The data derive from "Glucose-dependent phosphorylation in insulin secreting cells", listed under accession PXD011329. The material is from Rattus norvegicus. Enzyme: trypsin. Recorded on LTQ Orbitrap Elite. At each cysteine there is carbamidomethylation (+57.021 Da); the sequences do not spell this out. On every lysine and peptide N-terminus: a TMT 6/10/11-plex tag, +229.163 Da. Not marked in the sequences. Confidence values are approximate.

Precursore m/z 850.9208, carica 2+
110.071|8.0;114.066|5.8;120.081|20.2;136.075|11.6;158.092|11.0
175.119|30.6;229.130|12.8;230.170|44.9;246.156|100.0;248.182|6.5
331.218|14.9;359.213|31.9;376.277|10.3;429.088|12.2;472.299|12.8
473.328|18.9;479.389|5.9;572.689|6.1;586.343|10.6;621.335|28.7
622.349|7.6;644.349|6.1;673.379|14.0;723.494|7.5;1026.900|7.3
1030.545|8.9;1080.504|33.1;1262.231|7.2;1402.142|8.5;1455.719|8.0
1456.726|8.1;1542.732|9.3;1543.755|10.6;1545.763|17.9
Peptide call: ELNSYEDFLDAR
Match probability: 0.99
Mods: only the fixed ones | Chemical formula: C72[13C]4H114N17[15N]O26 | Intensity explained: 68% | Backbone bonds with an ion: 7 of 11 | Protein: Leucyl-cystinyl aminopeptidase (Lnpep, P97629) | Residues: 504-515 | Order taken from the database: Y5-D7, F8-D10
Fragment matches: 246.156 (y2) | 230.170 (cleaved tag) | 1080.504 (b7) | 359.213 (b1) | 175.119 (y1) | 621.335 (y5) | 120.081 (Imm-F) | 331.218 (a1) | 673.379 (b4) | 472.299 (b2) | 229.130 (y2-17) | 136.075 (Imm-Y) | 158.092 (y1-17) | 586.343 (b3)